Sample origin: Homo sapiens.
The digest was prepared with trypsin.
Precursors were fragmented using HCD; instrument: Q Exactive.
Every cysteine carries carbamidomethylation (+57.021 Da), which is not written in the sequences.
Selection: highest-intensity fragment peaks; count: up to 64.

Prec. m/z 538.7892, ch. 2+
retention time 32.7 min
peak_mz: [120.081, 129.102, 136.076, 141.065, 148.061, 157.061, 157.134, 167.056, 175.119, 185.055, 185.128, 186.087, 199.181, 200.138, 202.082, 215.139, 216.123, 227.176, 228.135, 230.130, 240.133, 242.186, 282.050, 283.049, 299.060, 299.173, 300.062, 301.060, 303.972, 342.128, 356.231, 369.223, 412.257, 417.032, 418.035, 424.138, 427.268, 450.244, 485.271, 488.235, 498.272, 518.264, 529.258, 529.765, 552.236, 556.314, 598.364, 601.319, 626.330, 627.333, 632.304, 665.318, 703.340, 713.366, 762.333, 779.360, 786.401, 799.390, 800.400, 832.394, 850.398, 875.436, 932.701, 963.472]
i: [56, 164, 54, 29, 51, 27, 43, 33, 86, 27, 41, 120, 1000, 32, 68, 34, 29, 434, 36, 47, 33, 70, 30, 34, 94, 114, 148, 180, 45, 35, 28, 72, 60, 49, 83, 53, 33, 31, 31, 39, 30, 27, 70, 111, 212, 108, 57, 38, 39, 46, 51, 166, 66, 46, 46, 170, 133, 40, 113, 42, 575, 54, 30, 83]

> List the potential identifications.
LLANLKEM(ox)E
Probability: 99%

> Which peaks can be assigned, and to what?
y1 (148.061), y3 (424.138), y4 (552.236), y5 (665.318), y6 (779.360), y7 (850.398), y8 (963.472), b2 (227.176), b4 (412.257), y4-CH4SO (488.235), y5-CH4SO (601.319), y6-NH3 (762.333), y7-CH4SO (786.401), y7-H2O (832.394), a2 (199.181), int LA-CO (157.134), int LA (185.128), int AN (186.087), int NL-CO (200.138), int NL (228.135), int LK (242.186), int LAN (299.173), int NLK (356.231), int ANLK (427.268), int NLKE (485.271), int LKEM(ox) (518.264)

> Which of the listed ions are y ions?
y1, y3, y4, y5, y6, y7 and y8.